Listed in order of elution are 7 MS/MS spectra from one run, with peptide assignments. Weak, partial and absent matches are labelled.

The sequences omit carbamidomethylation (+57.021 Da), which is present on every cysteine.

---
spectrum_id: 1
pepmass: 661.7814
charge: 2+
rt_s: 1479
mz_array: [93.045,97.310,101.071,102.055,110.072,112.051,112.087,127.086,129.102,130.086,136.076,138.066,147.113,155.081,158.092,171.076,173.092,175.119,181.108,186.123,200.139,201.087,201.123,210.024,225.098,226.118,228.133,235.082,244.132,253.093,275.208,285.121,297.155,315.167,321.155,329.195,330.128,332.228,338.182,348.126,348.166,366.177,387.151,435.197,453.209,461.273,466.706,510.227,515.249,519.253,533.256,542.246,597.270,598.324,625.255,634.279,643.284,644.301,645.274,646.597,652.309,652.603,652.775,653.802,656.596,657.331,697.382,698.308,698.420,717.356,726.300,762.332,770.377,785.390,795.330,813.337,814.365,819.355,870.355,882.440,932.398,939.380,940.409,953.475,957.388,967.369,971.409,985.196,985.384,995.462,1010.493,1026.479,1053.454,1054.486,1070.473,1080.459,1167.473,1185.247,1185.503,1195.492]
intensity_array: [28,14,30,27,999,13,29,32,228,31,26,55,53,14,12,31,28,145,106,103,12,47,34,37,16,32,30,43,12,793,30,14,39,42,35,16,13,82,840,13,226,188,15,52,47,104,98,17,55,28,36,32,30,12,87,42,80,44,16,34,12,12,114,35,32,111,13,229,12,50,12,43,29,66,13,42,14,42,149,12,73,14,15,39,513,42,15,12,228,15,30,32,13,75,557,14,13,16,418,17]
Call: HDISGDTSGDYR - firm
Molecular formula: C53H79N17O23 | Theoretical neutral mass: 1321.5535 Da | Share of listed intensity explained: 69% | Protein match: Annexin A11 (ANXA11, P50995) | Species: Homo sapiens
Peak identities: 175.119 y1, 338.182 y2, 698.308 y6, 957.388 y9, 1070.473 y10, 1185.503 y11, 253.093 b2, 366.177 b3, 453.209 b4, 510.227 b5, 625.255 b6, 726.300 b7, 813.337 b8, 870.355 b9, 985.384 b10, 158.092 y1-NH3, 321.155 y2-NH3, 939.380 y9-H2O, 1053.454 y10-NH3, 235.082 b2-H2O, 348.166 b3-H2O, 435.197 b4-H2O, 795.330 b8-H2O, 967.369 b10-H2O, 225.098 a2, 652.775 parent-H2O++, 201.123 int. IS, 110.072 immonium H, 112.087 immonium R-NH3, 136.076 immonium Y

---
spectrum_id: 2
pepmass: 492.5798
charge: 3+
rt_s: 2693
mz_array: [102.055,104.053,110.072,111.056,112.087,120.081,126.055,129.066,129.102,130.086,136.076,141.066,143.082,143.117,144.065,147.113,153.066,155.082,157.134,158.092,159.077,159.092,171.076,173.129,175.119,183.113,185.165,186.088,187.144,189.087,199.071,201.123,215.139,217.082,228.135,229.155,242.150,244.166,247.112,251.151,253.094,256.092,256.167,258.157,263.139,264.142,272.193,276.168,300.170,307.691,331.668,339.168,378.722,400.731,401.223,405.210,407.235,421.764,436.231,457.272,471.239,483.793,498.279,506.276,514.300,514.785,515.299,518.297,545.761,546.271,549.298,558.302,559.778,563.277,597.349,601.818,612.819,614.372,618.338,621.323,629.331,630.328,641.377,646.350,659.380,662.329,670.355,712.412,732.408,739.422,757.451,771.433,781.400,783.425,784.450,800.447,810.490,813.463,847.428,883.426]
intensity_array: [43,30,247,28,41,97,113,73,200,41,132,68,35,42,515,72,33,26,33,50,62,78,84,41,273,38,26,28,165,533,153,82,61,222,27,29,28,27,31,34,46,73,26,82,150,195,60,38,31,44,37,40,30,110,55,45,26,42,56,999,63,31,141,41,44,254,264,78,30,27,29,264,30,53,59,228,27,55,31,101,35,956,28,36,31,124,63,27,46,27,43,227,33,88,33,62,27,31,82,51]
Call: DTGSSN[+0.9840]LWVPSRR - firm
Molecular formula: C62H98N20O22 | Theoretical neutral mass: 1474.7165 Da | Share of listed intensity explained: 54% | Protein match: Napsin-A (NAPSA, O96009) | Species: Homo sapiens
Peak identities: 175.119 y1, 515.299 y4, 258.157 y4++, 614.372 y5, 307.691 y5++, 800.447 y6, 400.731 y6++, 457.272 y7++, 514.785 y8++, 558.302 y9++, 601.818 y10++, 630.328 y11++, 217.082 b2, 158.092 y1-NH3, 401.223 y3-NH3, 498.279 y4-NH3, 597.349 y5-NH3, 783.425 y6-NH3, 506.276 y8-NH3++, 549.298 y9-H2O++, 621.323 y11-H2O++, 199.071 b2-H2O, 256.092 b3-H2O, 189.087 a2, 141.066 int. TG-H2O, 159.077 int. TG, 300.170 int. LW, 112.087 immonium R-NH3, 159.092 immonium W

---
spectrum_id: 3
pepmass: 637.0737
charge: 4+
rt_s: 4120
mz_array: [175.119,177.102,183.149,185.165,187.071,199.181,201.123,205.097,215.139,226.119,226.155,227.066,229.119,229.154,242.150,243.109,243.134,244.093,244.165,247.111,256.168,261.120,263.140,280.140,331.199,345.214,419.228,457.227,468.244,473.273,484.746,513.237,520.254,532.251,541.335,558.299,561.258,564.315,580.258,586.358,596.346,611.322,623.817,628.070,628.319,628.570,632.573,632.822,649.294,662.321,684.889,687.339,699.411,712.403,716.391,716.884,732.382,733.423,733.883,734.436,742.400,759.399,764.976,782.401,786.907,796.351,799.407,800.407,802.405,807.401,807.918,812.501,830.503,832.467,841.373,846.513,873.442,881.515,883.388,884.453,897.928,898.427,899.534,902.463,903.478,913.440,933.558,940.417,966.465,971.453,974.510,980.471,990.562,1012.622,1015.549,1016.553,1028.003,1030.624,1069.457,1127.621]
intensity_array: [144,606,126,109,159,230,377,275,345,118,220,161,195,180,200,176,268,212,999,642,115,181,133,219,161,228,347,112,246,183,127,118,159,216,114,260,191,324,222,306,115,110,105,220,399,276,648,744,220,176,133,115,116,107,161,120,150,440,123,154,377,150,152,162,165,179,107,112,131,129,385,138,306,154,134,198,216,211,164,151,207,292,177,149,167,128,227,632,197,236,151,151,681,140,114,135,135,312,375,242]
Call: EDKLKGEMMDLQHGSLFLQTPK - firm
Molecular formula: C111H181N29O35S2 | Theoretical neutral mass: 2544.2716 Da | Share of listed intensity explained: 47% | Protein match: L-lactate dehydrogenase B chain (LDHB, P07195) | Species: Homo sapiens
Peak identities: 244.165 y2, 345.214 y3, 473.273 y4, 586.358 y5, 733.423 y6, 846.513 y7, 933.558 y8, 990.562 y9, 1127.621 y10, 564.315 y10++, 419.228 y11+++, 684.889 y12++, 742.400 y13++, 807.918 y14++, 873.442 y15++, 966.465 y17++, 687.339 y18+++, 800.407 b7, 980.471 b17++, 226.155 y2-H2O, 716.391 y6-NH3, 733.883 y13-NH3++, 799.407 y14-NH3++, 227.066 b2-H2O, 468.244 b4-H2O, 596.346 b5-H2O, 782.401 b7-H2O, 913.440 b8-H2O, 457.227 b8-H2O++, 580.258 b10-H2O++, 897.928 b16-H2O++, 898.427 b16-NH3++, 971.453 b17-H2O++, 1028.003 b18-H2O++, 632.573 parent-H2O++++, 632.822 parent-NH3++++, 187.071 int. GE, 201.123 int. SL, 229.119 int. DL, 242.150 int. LQ

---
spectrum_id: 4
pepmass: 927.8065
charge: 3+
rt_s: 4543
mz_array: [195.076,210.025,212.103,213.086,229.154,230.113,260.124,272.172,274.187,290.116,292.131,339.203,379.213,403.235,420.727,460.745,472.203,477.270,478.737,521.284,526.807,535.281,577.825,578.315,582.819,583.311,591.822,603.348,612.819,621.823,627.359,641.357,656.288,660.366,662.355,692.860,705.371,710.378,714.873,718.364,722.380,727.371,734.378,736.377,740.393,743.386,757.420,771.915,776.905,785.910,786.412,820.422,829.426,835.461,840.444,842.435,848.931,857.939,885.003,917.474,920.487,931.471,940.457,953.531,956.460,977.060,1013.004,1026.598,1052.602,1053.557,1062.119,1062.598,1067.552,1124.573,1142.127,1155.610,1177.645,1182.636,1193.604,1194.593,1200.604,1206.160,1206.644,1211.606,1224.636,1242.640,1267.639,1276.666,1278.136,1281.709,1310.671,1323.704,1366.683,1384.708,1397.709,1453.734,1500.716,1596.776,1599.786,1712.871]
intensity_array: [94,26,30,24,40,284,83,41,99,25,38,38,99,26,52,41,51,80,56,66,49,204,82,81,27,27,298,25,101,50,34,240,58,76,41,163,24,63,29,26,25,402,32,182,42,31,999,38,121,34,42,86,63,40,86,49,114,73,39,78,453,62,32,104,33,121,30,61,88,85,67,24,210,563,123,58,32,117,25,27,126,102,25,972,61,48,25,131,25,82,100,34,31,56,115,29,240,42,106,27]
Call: [+43.0058]-QPLQHHNLLVCSVSGFYPGSIEVR isolated at M+1 - tentative; or [+43.0058]-QPLQHHN[+0.9840]LLVCSVSGFYPGSIEVR - speculative; or [+43.0058]-QPLQ[+0.9840]HHNLLVCSVSGFYPGSIEVR - speculative
Peak identities (best match): 274.187 y2, 603.348 y5, 660.366 y6, 757.420 y7, 379.213 y7++, 920.487 y8, 460.745 y8++, 1067.552 y9, 1124.573 y10, 1211.606 y11, 1310.671 y12, 1397.709 y13, 740.393 y7-NH3, 1193.604 y11-H2O, 1206.644 b10-NH3, 292.131 int. SGF, 339.203 int. PLQ, 583.311 int. PGSIEV

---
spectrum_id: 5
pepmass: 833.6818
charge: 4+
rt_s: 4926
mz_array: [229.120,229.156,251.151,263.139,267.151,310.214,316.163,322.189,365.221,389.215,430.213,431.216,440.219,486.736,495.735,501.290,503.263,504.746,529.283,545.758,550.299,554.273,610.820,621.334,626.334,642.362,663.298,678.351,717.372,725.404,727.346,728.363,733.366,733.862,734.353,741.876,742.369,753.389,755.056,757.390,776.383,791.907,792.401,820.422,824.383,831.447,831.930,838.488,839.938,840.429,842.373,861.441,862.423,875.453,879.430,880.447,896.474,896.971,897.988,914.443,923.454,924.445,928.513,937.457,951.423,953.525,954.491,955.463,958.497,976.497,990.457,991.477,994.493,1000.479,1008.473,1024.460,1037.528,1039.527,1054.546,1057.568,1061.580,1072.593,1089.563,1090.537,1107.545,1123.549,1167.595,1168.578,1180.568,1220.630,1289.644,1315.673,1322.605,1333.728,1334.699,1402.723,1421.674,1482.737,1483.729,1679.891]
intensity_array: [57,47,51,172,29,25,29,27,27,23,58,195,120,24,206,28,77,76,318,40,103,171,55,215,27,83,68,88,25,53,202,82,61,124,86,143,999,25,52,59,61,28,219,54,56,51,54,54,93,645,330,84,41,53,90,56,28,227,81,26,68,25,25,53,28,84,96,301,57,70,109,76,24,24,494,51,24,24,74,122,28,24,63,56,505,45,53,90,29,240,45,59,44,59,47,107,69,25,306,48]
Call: YRHIADLAGNSEVILPVPAFNVIN[+0.9840]GGSHAGNK - good
Molecular formula: C148H231N43O45 | Theoretical neutral mass: 3330.7109 Da | Share of listed intensity explained: 37% | Protein match: Alpha-enolase (ENO1, P06733) | Species: Homo sapiens
Peak identities: 389.215 y4, 727.346 y8, 842.373 y9, 955.463 y10, 1054.546 y11, 1168.578 y12, 1483.729 y15, 742.369 y15++, 791.907 y16++, 840.429 y17++, 896.971 y18++, 953.525 y19++, 229.120 b3++, 937.457 y10-H2O, 733.366 y15-H2O++, 733.862 y15-NH3++, 831.930 y17-NH3++, 1180.568 b11-H2O, 310.214 int. LPV, 322.189 int. HIA, 365.221 int. PVPA, 626.334 int. PVPAFN, 642.362 int. PAFNVI

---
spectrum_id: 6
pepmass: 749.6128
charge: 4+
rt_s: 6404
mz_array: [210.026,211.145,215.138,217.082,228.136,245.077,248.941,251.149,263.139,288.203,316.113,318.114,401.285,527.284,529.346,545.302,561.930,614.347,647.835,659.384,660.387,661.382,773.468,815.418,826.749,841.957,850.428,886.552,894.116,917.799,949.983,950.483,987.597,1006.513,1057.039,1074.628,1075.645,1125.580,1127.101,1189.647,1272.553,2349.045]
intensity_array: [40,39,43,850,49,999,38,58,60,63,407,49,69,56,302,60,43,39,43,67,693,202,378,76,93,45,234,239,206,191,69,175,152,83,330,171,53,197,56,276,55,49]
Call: DEAMADLHTLSEDSYKDSTLIMQLLR - firm
Molecular formula: C127H207N33O46S2 | Theoretical neutral mass: 2994.4314 Da | Share of listed intensity explained: 85% | Protein match: 14-3-3 protein sigma (SFN, P31947) | Species: Homo sapiens
Peak identities: 288.203 y2, 401.285 y3, 529.346 y4, 660.387 y5, 773.468 y6, 886.552 y7, 987.597 y8, 1074.628 y9, 1189.647 y10, 659.384 y11++, 841.957 y14++, 949.983 y16++, 1006.513 y17++, 1057.039 y18++, 1125.580 y19++, 826.749 y21+++, 850.428 y22+++, 894.116 y23+++, 917.799 y24+++, 245.077 b2, 316.113 b3, 217.082 a2, 215.138 int. TL, 251.149 int. LH, 318.114 int. MAD

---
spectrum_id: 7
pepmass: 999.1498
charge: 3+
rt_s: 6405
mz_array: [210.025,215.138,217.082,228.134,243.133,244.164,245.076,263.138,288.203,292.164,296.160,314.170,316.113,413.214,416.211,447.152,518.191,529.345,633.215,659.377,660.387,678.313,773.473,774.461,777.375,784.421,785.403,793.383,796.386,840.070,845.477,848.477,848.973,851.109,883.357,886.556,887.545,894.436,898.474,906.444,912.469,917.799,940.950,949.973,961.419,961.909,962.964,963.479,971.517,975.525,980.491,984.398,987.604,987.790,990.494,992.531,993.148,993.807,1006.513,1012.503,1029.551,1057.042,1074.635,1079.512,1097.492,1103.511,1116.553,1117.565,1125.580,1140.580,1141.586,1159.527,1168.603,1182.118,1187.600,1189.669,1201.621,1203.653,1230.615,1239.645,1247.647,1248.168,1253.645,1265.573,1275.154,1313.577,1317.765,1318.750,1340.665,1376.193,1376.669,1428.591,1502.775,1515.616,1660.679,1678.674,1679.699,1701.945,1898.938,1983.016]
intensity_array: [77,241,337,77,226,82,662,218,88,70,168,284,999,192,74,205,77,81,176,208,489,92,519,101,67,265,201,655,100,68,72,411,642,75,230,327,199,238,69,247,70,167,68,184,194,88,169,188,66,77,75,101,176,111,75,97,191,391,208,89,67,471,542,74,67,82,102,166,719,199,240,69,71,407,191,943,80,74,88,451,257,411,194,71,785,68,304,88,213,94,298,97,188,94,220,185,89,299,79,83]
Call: DEAMADLHTLSEDSYKDSTLIMQLLR - firm
Molecular formula: C127H207N33O46S2 | Theoretical neutral mass: 2994.4314 Da | Share of listed intensity explained: 56% | Protein match: 14-3-3 protein sigma (SFN, P31947) | Species: Homo sapiens
Peak identities: 288.203 y2, 529.345 y4, 660.387 y5, 773.473 y6, 886.556 y7, 987.604 y8, 1074.635 y9, 1189.669 y10, 1317.765 y11, 659.377 y11++, 784.421 y13++, 1898.938 y16, 949.973 y16++, 1006.513 y17++, 1057.042 y18++, 1125.580 y19++, 1182.118 y20++, 1239.645 y21++, 1275.154 y22++, 1340.665 y23++, 1376.193 y24++, 917.799 y24+++, 245.076 b2, 316.113 b3, 447.152 b4, 518.191 b5, 633.215 b6, 883.357 b8, 984.398 b9, 1097.492 b10, 1313.577 b12, 1428.591 b13, 1515.616 b14, 1678.674 b15, 961.419 b17++, 1116.553 y19-H2O++, 1230.615 y21-H2O++, 1660.679 b15-H2O, 1159.527 b21-H2O++, 217.082 a2, 993.148 parent-H2O+++, 215.138 int. TL, 292.164 int. YK

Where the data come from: The sample derives from Homo sapiens. The sample: material: lung tissue; clinical group: lung adenocarcinoma tumor; method: nanoLC-MS/MS, Q Exactive Plus, data-dependent, label-free. Fragmentation method: HCD.